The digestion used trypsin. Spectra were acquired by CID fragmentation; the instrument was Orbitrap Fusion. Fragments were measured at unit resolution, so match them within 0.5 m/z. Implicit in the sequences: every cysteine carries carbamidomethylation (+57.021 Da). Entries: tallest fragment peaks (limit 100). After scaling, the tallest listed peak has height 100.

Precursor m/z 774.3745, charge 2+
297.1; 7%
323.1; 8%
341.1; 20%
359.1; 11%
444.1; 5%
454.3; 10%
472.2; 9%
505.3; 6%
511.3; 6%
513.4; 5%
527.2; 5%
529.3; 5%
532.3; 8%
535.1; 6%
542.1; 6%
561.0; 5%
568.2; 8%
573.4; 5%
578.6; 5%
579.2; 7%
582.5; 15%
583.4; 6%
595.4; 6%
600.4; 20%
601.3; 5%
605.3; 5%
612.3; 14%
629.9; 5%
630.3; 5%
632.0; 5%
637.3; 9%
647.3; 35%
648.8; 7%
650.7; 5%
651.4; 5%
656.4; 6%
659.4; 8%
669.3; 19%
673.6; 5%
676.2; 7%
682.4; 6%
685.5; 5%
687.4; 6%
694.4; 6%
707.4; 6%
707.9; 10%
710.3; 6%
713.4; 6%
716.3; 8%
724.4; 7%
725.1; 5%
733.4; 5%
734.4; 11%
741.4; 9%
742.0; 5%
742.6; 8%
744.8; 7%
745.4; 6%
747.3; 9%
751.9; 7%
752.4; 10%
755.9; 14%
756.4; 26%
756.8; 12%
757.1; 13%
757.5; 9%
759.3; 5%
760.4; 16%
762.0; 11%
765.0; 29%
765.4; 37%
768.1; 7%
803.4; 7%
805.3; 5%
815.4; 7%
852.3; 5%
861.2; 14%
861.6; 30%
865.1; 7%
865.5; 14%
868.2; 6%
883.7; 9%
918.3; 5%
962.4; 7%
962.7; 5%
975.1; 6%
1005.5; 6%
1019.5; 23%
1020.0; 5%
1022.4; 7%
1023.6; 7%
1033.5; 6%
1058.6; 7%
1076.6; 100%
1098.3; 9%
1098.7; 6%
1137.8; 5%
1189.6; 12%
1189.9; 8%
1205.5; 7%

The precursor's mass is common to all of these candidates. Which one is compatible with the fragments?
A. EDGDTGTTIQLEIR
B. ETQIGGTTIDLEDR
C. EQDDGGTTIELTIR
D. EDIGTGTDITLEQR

Option B, ETQIGGTTIDLEDR. Counting the matched b and y ions gives 2 for A, 15 for B, 2 for C and 5 for D.

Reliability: secure
Annotated peaks:
  1076.6 y10
  765.4 precursor-H2O²⁺
  647.3 y5
  1019.5 y9
  341.1 b3-H2O
  669.3 b7-H2O
  760.4 y6
  1189.6 y11
  359.1 b3
  454.3 b4-H2O
  472.2 b4
  568.2 b6-H2O
  532.3 y4
  962.4 y8
  511.3 b5-H2O
  529.3 b5